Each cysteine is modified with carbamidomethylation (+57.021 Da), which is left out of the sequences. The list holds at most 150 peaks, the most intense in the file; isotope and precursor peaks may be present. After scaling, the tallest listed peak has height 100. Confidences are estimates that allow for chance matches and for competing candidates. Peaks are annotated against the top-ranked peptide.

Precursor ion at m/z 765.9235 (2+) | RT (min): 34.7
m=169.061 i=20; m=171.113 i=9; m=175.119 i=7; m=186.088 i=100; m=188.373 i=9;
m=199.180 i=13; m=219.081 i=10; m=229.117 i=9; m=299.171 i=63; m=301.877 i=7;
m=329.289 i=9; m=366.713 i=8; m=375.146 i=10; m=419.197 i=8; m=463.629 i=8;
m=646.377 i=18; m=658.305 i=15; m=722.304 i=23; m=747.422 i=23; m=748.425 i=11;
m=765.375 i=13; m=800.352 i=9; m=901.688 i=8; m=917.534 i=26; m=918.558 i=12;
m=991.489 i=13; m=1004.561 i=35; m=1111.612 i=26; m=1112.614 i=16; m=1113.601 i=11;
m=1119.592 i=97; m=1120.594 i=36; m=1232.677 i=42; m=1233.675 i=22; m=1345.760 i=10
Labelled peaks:
ion	m/z
b2-NH3	169.061
internal GI	171.113
b2	186.088
internal ID	229.117
b3	299.171
y6	646.377
y7	747.422
y7 isotope	748.425
y9	917.534
y10	1004.561
y11	1119.592
y11 isotope	1120.594
y12	1232.677
y12 isotope	1233.675
y13	1345.760
Proposed peptide: GQLIDSGITSADILK
Conf.: 0.99
PTMs: none
Molecular formula: C66H115N17O24
Calculated monoisotopic mass: 1529.8301 Da
Precursor mass error: +1.5 ppm
Share of listed intensity explained: 69%
Bonds covered: 7 of 14
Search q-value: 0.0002
Observed mass: 1529.832 Da
Residues the ladder does not order: G1-Q2, G7-I8, S10-K15

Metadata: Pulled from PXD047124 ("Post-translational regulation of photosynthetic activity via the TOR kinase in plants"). Derived from Nicotiana benthamiana. Sample details: material: leaf; treatment: biotin labelling; extract: streptavidin enrichment of biotinylated proteins. The proteins were cleaved with trypsin. Instrument: Q Exactive; fragmentation: HCD.